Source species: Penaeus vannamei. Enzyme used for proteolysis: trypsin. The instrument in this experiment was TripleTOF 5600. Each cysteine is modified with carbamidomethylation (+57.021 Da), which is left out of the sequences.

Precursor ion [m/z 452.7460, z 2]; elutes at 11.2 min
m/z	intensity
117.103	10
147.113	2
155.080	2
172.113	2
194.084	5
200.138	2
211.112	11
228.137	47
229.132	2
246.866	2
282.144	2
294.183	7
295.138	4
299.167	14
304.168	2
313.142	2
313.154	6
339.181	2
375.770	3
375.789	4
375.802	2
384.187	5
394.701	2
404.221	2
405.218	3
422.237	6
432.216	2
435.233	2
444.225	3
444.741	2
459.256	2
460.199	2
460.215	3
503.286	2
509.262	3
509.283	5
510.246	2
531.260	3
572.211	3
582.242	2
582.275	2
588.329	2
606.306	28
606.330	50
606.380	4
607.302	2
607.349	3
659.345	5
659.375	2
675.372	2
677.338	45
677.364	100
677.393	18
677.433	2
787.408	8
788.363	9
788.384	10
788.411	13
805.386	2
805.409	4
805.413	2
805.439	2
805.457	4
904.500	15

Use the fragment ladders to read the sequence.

The neutral mass is 903.477 Da for the 2+ precursor at m/z 452.7460.

The y series goes from the C-terminus, and its starting value is water plus a proton (19.018):
y1 147.113: +128.095 = K
y2 294.183: +147.070 = F
y3 422.237: +128.054 = Q
y5 606.330: +184.093 = a gap (could be P + S, in either order)
y6 677.364: +71.034 = A
y7 805.413: +128.049 = Q
Mass difference, last y ion to MH+: 99.07 = V

We read the b series from the N-terminus, starting from a proton (1.007):
b2 228.137: +227.130 = a gap (could be A + R, or L/I + N, or Q + V, in either order)
b3 299.167: +71.030 = A

Reading, N- to C-terminus: VQA[184.093]QFK (unresolved stretches are given as masses).

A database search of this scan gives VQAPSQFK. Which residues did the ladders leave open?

Gap 184.093 -> PS (184.085)
The whole peptide comes to 903.481 Da, against 903.477 measured.

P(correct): 99%
Fragment annotation: y6+ (677.364) | y5+ (606.330) | b2+ (228.137) | b3+ (299.167) | b2-NH3+ (211.112) | y7-NH3+ (788.384) | y7-H2O+ (787.408) | y2+ (294.183) | y3+ (422.237) | int(PSQ) (313.154) | int(QAPS) (384.187) | y6-H2O+ (659.345) | int(PSQ-H2O) (295.138) | y3-NH3+ (405.218) | a2+ (200.138) | y6++ (339.181) | y7+ (805.413) | y1+ (147.113) | y7-NH3++ (394.701) | b3-NH3+ (282.144)